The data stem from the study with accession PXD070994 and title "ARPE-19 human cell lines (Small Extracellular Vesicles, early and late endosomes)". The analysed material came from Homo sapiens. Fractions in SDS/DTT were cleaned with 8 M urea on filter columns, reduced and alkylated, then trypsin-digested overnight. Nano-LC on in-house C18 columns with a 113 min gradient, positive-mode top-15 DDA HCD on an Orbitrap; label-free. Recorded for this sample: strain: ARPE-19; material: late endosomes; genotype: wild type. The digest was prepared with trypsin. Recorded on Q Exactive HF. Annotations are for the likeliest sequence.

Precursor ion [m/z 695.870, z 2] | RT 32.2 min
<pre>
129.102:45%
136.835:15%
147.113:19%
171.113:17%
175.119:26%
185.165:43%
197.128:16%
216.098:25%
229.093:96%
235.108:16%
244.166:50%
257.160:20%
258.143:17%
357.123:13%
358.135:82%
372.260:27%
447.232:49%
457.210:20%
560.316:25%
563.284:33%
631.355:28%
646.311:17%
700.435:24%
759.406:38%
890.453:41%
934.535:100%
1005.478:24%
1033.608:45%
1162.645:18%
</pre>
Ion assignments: 147.113 = y1+, 244.166 = y2+, 372.260 = y3+, 700.435 = y6+, 934.535 = y8+, 1033.608 = y9+, 1162.645 = y10+, 229.093 = b2+, 358.135 = b3+, 129.102 = y1-H2O+, 216.098 = internal-SQ, 235.108 = internal-SF
Interpretation: NNEVSFSQIKPK
Chance of being right: 0.99
Other candidates: none found
PTMs: none
Calculated mass: 1389.7252 Da
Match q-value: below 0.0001
Protein's organism: Homo sapiens
Neutral mass: 1389.725 Da
Order not shown by the fragments: S5-F6, S7-I9